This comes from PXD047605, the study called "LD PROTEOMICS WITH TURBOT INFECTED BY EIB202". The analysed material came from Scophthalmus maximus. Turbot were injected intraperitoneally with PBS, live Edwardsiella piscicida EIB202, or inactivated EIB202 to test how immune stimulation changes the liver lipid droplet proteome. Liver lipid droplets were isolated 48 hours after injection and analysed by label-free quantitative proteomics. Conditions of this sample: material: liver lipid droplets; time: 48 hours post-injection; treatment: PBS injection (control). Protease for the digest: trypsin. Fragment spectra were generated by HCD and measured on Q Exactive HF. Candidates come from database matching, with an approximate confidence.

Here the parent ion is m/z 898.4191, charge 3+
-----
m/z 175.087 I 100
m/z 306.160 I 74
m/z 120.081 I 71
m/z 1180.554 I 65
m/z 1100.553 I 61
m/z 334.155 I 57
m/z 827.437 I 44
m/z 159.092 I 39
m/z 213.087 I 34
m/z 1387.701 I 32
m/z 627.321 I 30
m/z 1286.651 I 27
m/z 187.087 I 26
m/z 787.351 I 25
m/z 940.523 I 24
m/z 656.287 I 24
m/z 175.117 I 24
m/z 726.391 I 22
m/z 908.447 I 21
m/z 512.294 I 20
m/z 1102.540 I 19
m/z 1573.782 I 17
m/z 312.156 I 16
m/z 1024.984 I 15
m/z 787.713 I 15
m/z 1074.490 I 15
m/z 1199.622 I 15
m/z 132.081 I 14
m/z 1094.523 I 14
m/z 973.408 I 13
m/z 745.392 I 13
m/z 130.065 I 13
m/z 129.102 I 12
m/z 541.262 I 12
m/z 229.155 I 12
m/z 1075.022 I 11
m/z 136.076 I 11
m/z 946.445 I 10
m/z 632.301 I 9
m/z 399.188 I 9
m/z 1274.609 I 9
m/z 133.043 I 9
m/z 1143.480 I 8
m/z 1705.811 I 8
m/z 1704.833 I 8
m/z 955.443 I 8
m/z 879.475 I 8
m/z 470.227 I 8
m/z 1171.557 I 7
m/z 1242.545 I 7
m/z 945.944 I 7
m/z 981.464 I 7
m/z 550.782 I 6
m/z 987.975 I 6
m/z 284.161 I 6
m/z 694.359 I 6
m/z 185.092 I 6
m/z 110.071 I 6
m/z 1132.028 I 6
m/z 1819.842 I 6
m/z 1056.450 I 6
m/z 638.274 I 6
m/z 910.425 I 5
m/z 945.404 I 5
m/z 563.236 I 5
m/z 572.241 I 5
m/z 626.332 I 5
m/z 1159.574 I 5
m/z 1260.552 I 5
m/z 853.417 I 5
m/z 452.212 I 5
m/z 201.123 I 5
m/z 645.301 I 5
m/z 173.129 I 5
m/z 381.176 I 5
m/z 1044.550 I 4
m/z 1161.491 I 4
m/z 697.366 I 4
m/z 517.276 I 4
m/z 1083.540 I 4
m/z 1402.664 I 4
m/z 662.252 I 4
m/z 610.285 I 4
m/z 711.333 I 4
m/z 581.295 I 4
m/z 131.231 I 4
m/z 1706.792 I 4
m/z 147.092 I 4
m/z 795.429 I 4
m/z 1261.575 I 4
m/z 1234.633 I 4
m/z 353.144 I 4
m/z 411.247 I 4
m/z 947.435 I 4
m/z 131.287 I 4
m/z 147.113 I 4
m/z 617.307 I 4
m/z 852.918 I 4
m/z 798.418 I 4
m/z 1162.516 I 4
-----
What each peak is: 175.117 [y1+], 411.247 [y3+], 512.294 [y4+], 627.321 [y5+], 726.391 [y6+], 827.437 [y7+], 940.523 [y8+], 1100.553 [y9+], 550.782 [y9++], 1199.622 [y10+], 1286.651 [y11+], 1387.701 [y12+], 694.359 [y12++], 1573.782 [y13+], 1704.833 [y14+], 852.918 [y14++], 1819.842 [y15+], 910.425 [y15++], 945.944 [y16++], 981.464 [y17++], 1024.984 [y18++], 1132.028 [y20++], 1180.554 [y21++], 334.155 [b2+], 645.301 [b5+], 1171.557 [y21-H2O++], 306.160 [a2+], 617.307 [a5+], 173.129 [int TV-CO], 185.092 [int PD-CO], 201.123 [int TV], 213.087 [int PD], 312.156 [int PDV], 399.188 [int PDVS], 470.227 [int PDVSA], 541.262 [int PDVSAA], 110.071 [imm H], 120.081 [imm F], 133.043 [imm C(cam)], 159.092 [imm W], 853.417 [y14++ 13C], 946.445 [y16++ 13C]
Proposed sequence: FWPDVSAADMWTSVC(+57.02)LTVDTVHR
Est. probability: 99%
PTMs: carbamidomethylation on C15 | Elemental formula: C120H177N31O36S2 | Monoisotopic mass: 2692.2414 Da | Precursor mass error: -2.2 ppm | Matched intensity: 60% | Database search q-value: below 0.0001 | Precursor neutral mass: 2692.235 Da